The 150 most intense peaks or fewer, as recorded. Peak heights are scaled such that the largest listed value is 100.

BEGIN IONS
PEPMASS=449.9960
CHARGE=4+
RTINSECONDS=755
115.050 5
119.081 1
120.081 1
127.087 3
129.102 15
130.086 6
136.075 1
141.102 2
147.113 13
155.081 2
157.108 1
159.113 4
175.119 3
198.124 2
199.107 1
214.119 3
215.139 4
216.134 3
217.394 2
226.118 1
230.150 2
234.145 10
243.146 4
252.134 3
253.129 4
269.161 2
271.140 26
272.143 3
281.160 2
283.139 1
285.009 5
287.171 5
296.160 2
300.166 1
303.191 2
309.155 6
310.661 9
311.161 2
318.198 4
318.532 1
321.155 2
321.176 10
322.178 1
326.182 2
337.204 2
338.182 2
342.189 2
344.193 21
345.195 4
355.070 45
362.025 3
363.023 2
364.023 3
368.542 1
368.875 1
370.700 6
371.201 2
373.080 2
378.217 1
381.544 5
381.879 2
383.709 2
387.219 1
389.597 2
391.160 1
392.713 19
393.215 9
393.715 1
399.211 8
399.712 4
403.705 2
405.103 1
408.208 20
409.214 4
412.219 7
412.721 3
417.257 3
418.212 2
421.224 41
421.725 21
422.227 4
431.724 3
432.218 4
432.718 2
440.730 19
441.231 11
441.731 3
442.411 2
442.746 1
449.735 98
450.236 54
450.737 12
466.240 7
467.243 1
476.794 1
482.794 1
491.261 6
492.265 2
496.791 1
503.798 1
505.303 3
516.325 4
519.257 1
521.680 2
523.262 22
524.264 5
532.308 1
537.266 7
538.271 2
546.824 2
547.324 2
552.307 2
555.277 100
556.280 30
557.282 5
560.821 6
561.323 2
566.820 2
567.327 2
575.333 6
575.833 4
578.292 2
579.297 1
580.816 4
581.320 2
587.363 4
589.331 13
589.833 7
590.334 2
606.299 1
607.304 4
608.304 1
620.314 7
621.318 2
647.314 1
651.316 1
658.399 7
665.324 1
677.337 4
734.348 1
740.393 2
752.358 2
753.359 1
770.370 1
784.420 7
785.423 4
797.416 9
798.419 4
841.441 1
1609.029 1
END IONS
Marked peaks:
y1 175.119
y2 338.182
y4 466.240
y5 523.262
y6 620.314
y6++ 310.661
y7 677.337
b8++ 496.791
b9++ 560.821
b10++ 589.331
y1-H2O 157.108
y2-NH3 321.155
b9-NH3++ 552.307
b10-NH3++ 580.816
immonium Y 136.075
y6++ M+1 311.161
y4 M+1 467.243
y5 M+1 524.264
b9++ M+1 561.323
b10-NH3++ M+1 581.320
b10++ M+1 589.833
b10++ M+2 590.334
y6 M+1 621.318
Sequence: RPTRPAK(gg)AQGPGGAYR, 90%
PTMs: a diglycine remnant of ubiquitin on K7
Explained intensity: 11%
Cleavages seen: 7 of 15
From protein: 40s ribosomal protein s10 (A0A0F7SJT0)
Residues: 195-210
Species: Phaffia rhodozyma
Residues the ladder does not order: R1-A8, G13-A14

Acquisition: The sample originates from Phaffia rhodozyma. The sample: strain: CBS 6938; genotype: wild type; material: cells; time: 12 h culture; extract: K-ε-GG ubiquitin remnant peptide enrichment. Protease: trypsin. Instrument used: Q Exactive HF-X. Fragmentation used: HCD.